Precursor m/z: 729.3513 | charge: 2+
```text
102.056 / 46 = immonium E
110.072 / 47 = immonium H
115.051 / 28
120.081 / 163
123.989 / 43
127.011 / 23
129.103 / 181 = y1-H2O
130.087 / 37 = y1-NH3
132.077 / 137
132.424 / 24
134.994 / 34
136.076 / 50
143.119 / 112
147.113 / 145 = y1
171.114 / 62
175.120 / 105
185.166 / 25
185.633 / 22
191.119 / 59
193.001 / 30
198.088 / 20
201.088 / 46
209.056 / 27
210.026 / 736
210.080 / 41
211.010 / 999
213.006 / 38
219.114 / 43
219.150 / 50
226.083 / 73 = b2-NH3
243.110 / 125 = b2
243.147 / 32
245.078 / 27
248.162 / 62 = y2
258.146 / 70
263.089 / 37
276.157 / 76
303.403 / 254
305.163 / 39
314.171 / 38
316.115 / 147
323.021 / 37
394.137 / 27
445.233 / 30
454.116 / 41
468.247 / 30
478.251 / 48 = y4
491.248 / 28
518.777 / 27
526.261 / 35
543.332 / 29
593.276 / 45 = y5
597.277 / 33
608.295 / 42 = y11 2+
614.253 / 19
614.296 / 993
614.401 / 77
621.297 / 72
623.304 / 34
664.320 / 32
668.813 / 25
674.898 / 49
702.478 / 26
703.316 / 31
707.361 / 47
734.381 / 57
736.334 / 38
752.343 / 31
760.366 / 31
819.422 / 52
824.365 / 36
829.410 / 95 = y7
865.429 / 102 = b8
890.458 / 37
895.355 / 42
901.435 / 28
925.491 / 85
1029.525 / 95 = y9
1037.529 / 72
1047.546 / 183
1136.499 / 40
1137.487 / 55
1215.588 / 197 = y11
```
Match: NQGESIVHDTETK 85%; alternatively other 15%
Explained intensity: 18%
Bonds covered: 7 of 12
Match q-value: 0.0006
Organism: Drosophila melanogaster
Observed mass: 1456.688 Da
Specificity: one end was not made by the enzyme

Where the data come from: The sample comes from Drosophila melanogaster. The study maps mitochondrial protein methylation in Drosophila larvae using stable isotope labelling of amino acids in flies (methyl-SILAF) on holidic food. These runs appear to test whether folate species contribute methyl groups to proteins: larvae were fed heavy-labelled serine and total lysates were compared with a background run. The proteins underwent trypsin digestion. For these spectra the fragmentation method was HCD.